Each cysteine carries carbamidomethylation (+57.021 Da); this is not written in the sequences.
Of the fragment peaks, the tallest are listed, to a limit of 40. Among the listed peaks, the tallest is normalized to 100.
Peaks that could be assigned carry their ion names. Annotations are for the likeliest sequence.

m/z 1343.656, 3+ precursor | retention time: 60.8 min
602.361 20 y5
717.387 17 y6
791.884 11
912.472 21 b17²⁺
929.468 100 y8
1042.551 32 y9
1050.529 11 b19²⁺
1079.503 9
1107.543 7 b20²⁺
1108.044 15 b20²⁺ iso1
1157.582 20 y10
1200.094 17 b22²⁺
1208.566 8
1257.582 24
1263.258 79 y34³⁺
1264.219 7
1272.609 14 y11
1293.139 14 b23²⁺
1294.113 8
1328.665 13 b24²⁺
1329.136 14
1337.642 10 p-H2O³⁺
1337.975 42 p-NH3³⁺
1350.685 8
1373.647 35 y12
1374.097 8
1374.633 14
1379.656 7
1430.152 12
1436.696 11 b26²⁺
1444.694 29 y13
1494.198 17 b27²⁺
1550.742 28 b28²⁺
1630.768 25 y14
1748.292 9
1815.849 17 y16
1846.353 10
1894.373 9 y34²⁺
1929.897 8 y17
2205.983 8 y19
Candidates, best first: {"LKPPVHYNGPSKAGYVDFENGQWATDDIPDDLNSIR": "high"}
Mods: none | Molecular formula: C180H266N48O58 | Calculated mass: 4027.9341 Da | Bonds covered: 13 of 35 | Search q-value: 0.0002 | From protein: Double-stranded RNA-specific adenosine deaminase (ADAR, P55265) | Protein's organism: Homo sapiens | Measured neutral mass: 4027.946 Da

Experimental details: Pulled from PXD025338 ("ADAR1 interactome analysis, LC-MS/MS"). Derived from Homo sapiens. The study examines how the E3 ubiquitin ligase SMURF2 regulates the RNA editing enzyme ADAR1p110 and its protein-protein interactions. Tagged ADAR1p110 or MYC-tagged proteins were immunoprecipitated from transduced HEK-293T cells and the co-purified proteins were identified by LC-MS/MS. The proteins had been digested by trypsin. Measured on Q Exactive (HCD).